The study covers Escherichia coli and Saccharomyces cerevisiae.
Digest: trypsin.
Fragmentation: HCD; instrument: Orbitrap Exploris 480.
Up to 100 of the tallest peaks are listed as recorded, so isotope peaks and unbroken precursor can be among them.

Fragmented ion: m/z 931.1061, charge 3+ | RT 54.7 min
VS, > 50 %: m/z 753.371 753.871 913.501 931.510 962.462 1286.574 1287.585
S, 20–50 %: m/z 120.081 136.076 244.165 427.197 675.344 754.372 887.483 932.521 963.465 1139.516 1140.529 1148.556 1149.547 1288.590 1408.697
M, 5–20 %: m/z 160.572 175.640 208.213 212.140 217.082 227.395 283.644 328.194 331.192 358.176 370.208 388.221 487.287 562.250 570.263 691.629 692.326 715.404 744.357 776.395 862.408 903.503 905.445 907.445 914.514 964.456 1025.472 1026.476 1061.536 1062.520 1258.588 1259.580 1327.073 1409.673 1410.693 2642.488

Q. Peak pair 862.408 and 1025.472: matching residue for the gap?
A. A gap of 163.064 fits tyrosine (Y), residue mass 163.063.

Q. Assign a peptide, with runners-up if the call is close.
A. {"TDTFLFHYNFPPYSVGETGMVGSPK": "99%"}

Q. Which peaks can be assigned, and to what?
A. [(120.081, "Imm-F"), (136.076, "Imm-Y"), (217.082, "b2"), (244.165, "y2"), (331.192, "y3"), (358.176, "internal PPY"), (370.208, "y4-H2O"), (388.221, "y4"), (487.287, "y5"), (570.263, "b9++"), (675.344, "y7"), (692.326, "b11++"), (744.357, "y15-H2O++"), (753.371, "y15++"), (753.871, "y15++ isotope"), (754.372, "y15++ 2nd isotope"), (776.395, "y8"), (862.408, "b7"), (905.445, "y9"), (962.462, "y10"), (963.465, "y10 isotope"), (1025.472, "b8"), (1026.476, "b8 isotope"), (1061.536, "y11"), (1139.516, "b9"), (1140.529, "b9 isotope"), (1148.556, "y12"), (1258.588, "a10"), (1259.580, "a10 isotope"), (1286.574, "b10"), (1287.585, "b10 isotope"), (1288.590, "b10 2nd isotope"), (1408.697, "y14")]

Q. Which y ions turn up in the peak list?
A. y2, y3, y4, y5, y7, y8, y9, y10, y11, y12, y14 and y15.

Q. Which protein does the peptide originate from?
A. Polyribonucleotide nucleotidyltransferase (pnp, Q8X9M3, Escherichia coli), residues 373 to 397.